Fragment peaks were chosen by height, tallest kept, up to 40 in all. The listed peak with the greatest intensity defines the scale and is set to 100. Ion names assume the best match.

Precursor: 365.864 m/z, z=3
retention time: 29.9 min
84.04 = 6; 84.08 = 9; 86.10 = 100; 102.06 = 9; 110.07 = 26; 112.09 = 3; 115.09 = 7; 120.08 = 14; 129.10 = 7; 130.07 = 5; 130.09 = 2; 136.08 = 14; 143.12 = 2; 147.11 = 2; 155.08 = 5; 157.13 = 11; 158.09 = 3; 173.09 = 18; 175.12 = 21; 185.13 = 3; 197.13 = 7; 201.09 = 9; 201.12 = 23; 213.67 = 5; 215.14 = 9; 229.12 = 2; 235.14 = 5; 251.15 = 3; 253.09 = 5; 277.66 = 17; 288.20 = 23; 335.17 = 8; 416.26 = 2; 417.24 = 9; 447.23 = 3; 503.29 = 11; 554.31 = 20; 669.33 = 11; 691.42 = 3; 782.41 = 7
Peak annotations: [(175.12, "y1"), (288.20, "y2"), (417.24, "y3"), (554.31, "y4"), (277.66, "y4 2+"), (669.33, "y5"), (335.17, "y5 2+"), (782.41, "y6"), (185.13, "b2"), (158.09, "y1-NH3"), (447.23, "y7-H2O 2+"), (157.13, "a2"), (173.09, "internal AE-CO"), (201.09, "internal AE"), (201.12, "internal LD-CO"), (229.12, "internal LD"), (253.09, "internal DH"), (84.04, "imm. E-H2O"), (86.10, "imm. L/I"), (102.06, "imm. E"), (110.07, "imm. H"), (112.09, "imm. R-NH3")]
Potential peptides: {"LAELDHEIR": 0.99}
Modifications: none
Formula: C47H78N14O16
Share of listed intensity explained: 75%
Cleavages seen: 7 of 8
Neutral mass: 1094.570 Da

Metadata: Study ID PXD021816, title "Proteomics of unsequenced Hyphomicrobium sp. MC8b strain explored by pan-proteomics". The sample is from Hyphomicrobium sp. MC8b. Recorded for this sample: strain: MC8b; material: cells; medium: mineral minimal medium; time: exponential phase; genome: PRJEB40967. Proteins were proteolysed with trypsin. Data acquired on Q Exactive HF.